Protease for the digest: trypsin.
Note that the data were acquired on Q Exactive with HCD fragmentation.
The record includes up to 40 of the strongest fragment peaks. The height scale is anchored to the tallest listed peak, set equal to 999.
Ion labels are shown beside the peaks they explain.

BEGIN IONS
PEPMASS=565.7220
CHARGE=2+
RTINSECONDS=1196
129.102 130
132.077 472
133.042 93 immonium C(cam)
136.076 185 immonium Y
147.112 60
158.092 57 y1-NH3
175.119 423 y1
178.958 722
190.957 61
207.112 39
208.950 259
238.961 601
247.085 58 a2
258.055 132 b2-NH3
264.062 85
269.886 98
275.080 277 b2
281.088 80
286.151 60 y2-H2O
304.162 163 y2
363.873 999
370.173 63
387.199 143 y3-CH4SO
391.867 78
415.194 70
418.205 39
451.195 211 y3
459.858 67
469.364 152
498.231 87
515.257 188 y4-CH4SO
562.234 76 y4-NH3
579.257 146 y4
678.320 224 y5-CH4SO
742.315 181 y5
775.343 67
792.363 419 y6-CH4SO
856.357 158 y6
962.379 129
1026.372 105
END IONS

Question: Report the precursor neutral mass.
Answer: 1129.429 Da, from (m/z − 1.00728) × 2.

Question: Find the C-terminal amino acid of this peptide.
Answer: The residue is arginine (R).

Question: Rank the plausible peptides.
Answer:
1. NC[Carbamidomethyl]NYQM[Oxidation]ER (99%)

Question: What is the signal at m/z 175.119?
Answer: m/z 175.119 is identified as y1, representing the last residue (R), charge 1+.